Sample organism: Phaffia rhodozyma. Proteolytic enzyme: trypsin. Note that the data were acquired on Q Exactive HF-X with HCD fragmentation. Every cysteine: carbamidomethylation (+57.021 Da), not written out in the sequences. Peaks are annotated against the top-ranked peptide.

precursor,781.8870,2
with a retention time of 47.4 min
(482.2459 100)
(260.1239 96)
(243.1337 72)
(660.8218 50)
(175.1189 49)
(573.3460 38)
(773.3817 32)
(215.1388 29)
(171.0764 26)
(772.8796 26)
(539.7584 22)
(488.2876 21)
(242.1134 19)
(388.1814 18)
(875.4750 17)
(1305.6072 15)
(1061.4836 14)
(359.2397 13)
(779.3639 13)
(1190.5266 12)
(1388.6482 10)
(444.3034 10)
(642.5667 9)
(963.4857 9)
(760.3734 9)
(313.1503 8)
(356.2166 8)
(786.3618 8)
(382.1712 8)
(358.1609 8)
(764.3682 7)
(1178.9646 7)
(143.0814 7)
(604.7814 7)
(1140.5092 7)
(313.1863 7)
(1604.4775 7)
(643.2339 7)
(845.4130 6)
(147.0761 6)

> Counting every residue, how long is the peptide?
Residue count: 13.

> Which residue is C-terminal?
Arginine (R)

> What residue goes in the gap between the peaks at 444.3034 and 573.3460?
Here the gap is 129.0426, a match for glutamate (E) with its residue mass of 129.0426.

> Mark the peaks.
175.1189 -> y1; 444.3034 -> y3; 573.3460 -> y4; 963.4857 -> y8; 482.2459 -> y8^2; 539.7584 -> y9^2; 660.8218 -> y11^2; 243.1337 -> b2; 356.2166 -> b3; 1388.6482 -> b12; 845.4130 -> y7-17; 1061.4836 -> y9-17; 1190.5266 -> y10-17; 215.1388 -> a2; 772.8796 -> p-18^2; 358.1609 -> internal-IED; 773.3817 -> p-18^2+i

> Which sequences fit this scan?
LEIEDTSSDELRR
ID confidence: almost certain, 99%

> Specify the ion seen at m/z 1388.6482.
m/z 1388.6482 is assigned as b12, that is, the first 12 residues (LEIEDTSSDELR), charge 1+.

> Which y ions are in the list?
y1, y3, y4, y8, y9 and y11.

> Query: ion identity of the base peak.
For m/z 482.2459, the assignment is y8^2: the last 8 residues (TSSDELRR), charge 2+.

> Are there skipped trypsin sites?
Yes, 1: after R12.